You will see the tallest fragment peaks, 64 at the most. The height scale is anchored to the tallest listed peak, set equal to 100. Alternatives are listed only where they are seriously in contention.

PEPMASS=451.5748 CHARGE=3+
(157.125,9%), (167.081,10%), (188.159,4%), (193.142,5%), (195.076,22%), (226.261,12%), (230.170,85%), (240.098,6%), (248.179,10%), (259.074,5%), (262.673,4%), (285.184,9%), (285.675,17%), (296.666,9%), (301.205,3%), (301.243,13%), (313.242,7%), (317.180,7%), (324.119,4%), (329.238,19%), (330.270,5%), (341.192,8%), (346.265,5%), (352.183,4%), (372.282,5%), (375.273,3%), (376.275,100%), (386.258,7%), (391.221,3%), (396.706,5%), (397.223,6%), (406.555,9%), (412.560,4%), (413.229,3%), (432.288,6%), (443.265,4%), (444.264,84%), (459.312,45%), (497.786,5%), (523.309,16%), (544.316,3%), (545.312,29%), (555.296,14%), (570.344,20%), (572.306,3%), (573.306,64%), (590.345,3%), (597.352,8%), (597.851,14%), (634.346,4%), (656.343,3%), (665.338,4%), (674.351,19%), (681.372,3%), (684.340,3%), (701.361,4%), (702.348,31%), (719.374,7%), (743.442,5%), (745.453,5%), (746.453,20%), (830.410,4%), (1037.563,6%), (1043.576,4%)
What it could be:
#1 (tmt)-VDEEQM(ox)K(tmt) (99%)
Modified residues: a TMT 6/10/11-plex tag on the N-terminus, oxidation on M6 and a TMT 6/10/11-plex tag on K7
Chemical formula: C51[13C]8H99N11[15N]2O20S
Precursor error: -2.5 ppm
Intensity explained: 61%
Cleavages seen: 6 of 6
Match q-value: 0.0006
Taxon: Homo sapiens
Measured neutral mass: 1351.703 Da
Residues whose order the peaks leave open: none
Peaks accounted for: 376.275 -> y1, 230.170 -> cleaved tag, 444.264 -> b2, 573.306 -> b3, 459.312 -> y2-CH4SO, 702.348 -> b4, 545.312 -> a3, 329.238 -> b1, 674.351 -> a4, 523.309 -> y2, 555.296 -> b3-H2O, 301.243 -> a1, 634.346 -> y3-NH3, 830.410 -> b5, 684.340 -> b4-H2O

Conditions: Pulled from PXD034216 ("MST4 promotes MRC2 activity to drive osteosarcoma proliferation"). The sample was prepared from Homo sapiens. Sample details: strain: SaOS-2; material: osteosarcoma cells; tmt mix: MST4 overexpression and empty vector control, three replicates each. Proteins were subjected to digestion with trypsin. Note that the data were acquired on Orbitrap Fusion with HCD fragmentation.